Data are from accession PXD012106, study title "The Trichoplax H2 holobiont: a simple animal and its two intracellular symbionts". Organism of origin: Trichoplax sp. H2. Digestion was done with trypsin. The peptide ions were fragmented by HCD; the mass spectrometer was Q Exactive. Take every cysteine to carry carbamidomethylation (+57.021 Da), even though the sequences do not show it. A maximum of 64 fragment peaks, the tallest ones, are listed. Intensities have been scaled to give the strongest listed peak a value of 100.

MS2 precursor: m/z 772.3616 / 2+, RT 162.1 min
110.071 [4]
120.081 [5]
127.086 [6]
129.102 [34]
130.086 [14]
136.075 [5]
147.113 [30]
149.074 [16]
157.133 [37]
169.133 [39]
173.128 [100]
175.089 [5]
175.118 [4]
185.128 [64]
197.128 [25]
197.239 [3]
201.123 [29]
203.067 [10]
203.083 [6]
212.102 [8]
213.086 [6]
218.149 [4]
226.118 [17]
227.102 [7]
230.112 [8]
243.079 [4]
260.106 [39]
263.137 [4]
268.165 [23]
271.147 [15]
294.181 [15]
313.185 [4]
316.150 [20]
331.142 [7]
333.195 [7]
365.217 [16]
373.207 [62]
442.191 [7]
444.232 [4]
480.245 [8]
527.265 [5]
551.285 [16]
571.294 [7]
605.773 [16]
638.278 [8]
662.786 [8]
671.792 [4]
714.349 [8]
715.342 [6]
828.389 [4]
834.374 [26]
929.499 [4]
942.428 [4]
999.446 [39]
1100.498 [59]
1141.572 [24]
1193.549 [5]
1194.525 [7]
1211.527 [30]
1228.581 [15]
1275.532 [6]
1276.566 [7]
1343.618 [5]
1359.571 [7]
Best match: IAMQTGNNYADAFK
How sure: high, 99%
PTMs: none; Precursor error: -3.3 ppm; Matched intensity: 41%; Cleavages seen: 11 of 13; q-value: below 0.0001; Precursor neutral mass: 1542.709 Da; Order not fixed by the main ion series: I1-A2, M3-Q4
What each peak is:
120.081 imm. F
129.102 y1-H2O+
130.086 y1-NH3+
136.075 imm. Y
147.113 y1+
157.133 a2+
185.128 b2+
294.181 y2+
331.142 internal AMQ
365.217 y3+
444.232 b4+
480.245 y4+
527.265 b5-H2O+
551.285 y5+
605.773 y11-H2O++
671.792 y12-NH3++
714.349 y6+
828.389 y7+
942.428 y8+
999.446 y9+
1100.498 y10+
1211.527 y11-NH3+